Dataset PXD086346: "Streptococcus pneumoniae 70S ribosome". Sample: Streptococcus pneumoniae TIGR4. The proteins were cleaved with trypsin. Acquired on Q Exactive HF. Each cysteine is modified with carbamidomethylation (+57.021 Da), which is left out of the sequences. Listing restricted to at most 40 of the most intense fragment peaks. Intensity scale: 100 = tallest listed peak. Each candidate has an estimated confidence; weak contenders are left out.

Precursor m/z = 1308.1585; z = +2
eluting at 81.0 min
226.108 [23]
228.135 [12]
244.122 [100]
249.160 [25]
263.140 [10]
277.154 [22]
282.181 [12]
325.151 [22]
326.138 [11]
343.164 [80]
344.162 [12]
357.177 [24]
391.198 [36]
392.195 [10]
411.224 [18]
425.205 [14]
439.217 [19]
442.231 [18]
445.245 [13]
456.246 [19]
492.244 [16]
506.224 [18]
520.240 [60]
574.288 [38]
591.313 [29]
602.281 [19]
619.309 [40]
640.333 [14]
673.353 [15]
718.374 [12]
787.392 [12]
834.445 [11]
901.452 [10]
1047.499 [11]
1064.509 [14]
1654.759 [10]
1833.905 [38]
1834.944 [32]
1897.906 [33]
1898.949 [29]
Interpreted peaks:
834.445 → y8
277.154 → b2
391.198 → b3
520.240 → b4
619.309 → b5
718.374 → b6
602.281 → b5-NH3
249.160 → a2
492.244 → a4
591.313 → a5
282.181 → int(PAL)
325.151 → int(NEV-H2O)
343.164 → int(NEV)
357.177 → int(LNE)
442.231 → int(NEVV)
456.246 → int(LNEV)
506.224 → int(TEQF)
640.333 → int(PALTEQ)
Best candidate: YLNEVVPALTEQFNYSSVM[+15.9949]AVPK
Confidence: 90%
Molecular formula: C119H183N27O37S; Calculated mass: 2614.2989 Da; Precursor error: +1.4 ppm; Share of listed intensity explained: 50%; Taxon: Streptococcus pneumoniae; Residues whose order the peaks leave open: Y1-L2, P7-Y15, S16-K23